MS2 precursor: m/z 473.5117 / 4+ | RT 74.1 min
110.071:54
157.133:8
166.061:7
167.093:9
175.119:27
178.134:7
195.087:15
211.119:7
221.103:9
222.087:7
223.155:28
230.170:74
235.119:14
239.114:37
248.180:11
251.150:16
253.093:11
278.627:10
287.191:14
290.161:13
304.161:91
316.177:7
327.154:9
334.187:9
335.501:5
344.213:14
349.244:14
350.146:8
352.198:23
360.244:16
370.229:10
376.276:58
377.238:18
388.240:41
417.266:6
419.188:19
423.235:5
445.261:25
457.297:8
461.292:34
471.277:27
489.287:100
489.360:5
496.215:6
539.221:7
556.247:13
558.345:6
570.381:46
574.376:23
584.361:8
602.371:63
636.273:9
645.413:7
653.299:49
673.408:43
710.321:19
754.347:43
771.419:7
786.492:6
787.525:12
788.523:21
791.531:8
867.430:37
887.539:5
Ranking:
1) (+229.16)-GTTLALTHITPHDER, 0.99
Bond coverage: 14 of 14
Precursor neutral mass: 1890.018 Da
Fragment annotation: 175.119 [y(1) +R] | 304.161 [y(2) +E] | 419.188 [y(3) +D] | 556.247 [y(4) +H] | 278.627 [y(4)(2+)] | 653.299 [y(5) +P] | 327.154 [y(5)(2+)] | 754.347 [y(6) +T] | 867.430 [y(7) +I] | 335.501 [y(8)(3+) +H] | 287.191 [b(1) +(+229.16)-G] | 388.240 [b(2) +T] | 489.287 [b(3) +T] | 602.371 [b(4) +L] | 673.408 [b(5) +A] | 786.492 [b(6) +L] | 887.539 [b(7) +T] | 539.221 [y(4)-17] | 636.273 [y(5)-17] | 370.229 [b(2)-18] | 471.277 [b(3)-18] | 584.361 [b(4)-18] | 360.244 [a(2)] | 461.292 [a(3)] | 574.376 [a(4)] | 645.413 [a(5)] | 211.119 [internal TH-28] | 221.103 [internal TH-18] | 223.155 [internal HI-28] | 235.119 [internal PH] | 239.114 [internal TH] | 251.150 [internal HI] | 253.093 [internal HD] | 334.187 [internal LTH-18] | 350.146 [internal PHD] | 352.198 [internal LTH] | 423.235 [internal ALTH] | 110.071 [Imm-H] | 230.170 [intact tag]

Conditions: Sample source (organism): Sus scrofa domesticus. Sample conditions: material: lung tissue; tmt mix: control and hydrogen sulfide inhalation lung samples; fraction: fraction 4. The enzyme used for digestion was trypsin. Spectra were acquired by HCD fragmentation; the instrument was Orbitrap Fusion Lumos.